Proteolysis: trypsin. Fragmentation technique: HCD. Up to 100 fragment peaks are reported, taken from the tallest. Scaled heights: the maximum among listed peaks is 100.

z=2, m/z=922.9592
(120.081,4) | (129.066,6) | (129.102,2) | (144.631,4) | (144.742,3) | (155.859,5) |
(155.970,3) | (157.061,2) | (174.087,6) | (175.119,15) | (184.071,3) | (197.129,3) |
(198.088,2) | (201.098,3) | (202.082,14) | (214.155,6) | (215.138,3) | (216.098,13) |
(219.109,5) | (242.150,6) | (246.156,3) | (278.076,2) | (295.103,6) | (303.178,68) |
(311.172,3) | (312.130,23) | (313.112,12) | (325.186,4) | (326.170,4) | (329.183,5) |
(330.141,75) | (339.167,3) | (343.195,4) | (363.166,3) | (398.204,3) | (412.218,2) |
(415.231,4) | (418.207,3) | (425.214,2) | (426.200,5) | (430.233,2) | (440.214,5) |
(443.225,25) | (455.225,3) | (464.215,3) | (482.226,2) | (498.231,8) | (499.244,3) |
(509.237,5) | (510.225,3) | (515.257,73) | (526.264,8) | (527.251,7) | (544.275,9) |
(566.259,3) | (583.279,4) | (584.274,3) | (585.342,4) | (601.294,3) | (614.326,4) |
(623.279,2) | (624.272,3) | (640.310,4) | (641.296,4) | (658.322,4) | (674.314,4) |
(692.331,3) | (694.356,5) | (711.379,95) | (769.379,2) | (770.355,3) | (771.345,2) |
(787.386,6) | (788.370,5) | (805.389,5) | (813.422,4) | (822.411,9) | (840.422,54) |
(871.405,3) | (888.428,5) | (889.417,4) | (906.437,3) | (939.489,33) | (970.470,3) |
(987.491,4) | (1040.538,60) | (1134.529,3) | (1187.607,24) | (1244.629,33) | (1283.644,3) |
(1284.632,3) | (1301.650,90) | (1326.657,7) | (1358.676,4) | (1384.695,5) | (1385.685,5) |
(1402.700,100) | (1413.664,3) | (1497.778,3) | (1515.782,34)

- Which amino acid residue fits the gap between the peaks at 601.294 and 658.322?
  A difference of 57.028 is observed; it matches glycine (G), residue mass 57.021.

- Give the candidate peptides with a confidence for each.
  NSQLTGGFTVEPVPDGAR (secure, 99%)

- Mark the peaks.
  1402.700 y14 | 711.379 y7 | 1301.650 y13 | 330.141 b3 | 515.257 y5 | 303.178 y3 | 1040.538 y10 | 840.422 y8 | 1515.782 y15 | 939.489 y9 | 1244.629 y12 | 443.225 b4 | 1187.607 y11 | 312.130 b3-H2O | 175.119 y1 | 202.082 b2 | 216.098 internal SQ | 313.112 b3-NH3 | 544.275 b5 | 498.231 y5-NH3 | 526.264 b5-H2O | 527.251 b5-NH3 | 242.150 internal QL | 129.066 internal GA | 174.087 a2 | 214.155 internal QL-CO | 888.428 b9-H2O | 805.389 b8 | 1384.695 y14-H2O | 426.200 b4-NH3 | 329.183 internal SQL | 694.356 y7-NH3 | 658.322 b7 | 325.186 internal QLT-H2O | 120.081 immonium F | 987.491 b10-H2O | 326.170 internal VEP | 641.296 b7-NH3 | 583.279 b6-H2O | 415.231 a4 | 813.422 y16-H2O^2 | 614.326 y6 | 343.195 internal QLT | 640.310 b7-H2O | 215.138 internal LT | 363.166 internal TGGF | 906.437 b9 | 1497.778 y15-H2O | 197.129 internal PV | 1283.644 y13-H2O | 311.172 internal SQL-H2O | 246.156 y2 | 601.294 b6 | 418.207 y4 | 584.274 b6-NH3 | 1284.632 y13-NH3 | 184.071 b2-H2O | 198.088 internal SQ-H2O | 430.233 internal SQLT | 425.214 b4-H2O

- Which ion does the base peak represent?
  That peak, m/z 1402.700, is y14: the last 14 residues (TGGFTVEPVPDGAR), charge 1+.